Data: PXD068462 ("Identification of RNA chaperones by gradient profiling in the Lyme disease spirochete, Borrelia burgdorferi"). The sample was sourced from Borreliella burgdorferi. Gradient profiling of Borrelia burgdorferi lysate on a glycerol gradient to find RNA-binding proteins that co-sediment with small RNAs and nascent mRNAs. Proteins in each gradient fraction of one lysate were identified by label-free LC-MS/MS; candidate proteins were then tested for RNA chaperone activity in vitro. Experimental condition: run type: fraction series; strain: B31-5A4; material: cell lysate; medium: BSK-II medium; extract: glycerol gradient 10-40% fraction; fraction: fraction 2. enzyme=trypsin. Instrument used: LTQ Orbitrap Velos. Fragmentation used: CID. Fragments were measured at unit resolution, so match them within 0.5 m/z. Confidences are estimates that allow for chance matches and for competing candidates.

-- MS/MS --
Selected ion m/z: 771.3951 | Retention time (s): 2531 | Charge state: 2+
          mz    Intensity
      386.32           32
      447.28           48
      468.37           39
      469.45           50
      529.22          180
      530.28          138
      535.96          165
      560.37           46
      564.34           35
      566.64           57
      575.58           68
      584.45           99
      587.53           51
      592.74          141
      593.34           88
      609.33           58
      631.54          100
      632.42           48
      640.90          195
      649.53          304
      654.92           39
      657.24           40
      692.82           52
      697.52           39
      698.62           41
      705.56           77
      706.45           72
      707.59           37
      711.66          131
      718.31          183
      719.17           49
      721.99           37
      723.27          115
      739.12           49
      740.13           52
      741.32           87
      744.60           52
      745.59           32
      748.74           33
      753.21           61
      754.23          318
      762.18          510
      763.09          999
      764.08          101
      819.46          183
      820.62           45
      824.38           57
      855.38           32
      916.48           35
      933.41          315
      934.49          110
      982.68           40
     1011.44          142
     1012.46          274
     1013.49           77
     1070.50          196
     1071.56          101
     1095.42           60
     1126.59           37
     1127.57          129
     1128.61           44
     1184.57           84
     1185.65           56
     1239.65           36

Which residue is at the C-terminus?
R, arginine.

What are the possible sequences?
MIINHNTSAINASR (high, 99%)

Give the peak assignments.
447.28 (y4); 535.96 (y10 2+); 560.37 (y5); 592.74 (y11 2+); 609.33 (b5); 649.53 (y12 2+); 718.31 (y7); 719.17 (y7 13C); 723.27 (b6); 762.18 (p-H2O 2+); 819.46 (y8); 820.62 (y8 13C); 824.38 (b7); 916.48 (y9-NH3); 933.41 (y9); 934.49 (y9 13C); 1070.50 (y10); 1071.56 (y10 13C); 1095.42 (b10); 1184.57 (y11); 1185.65 (y11 13C)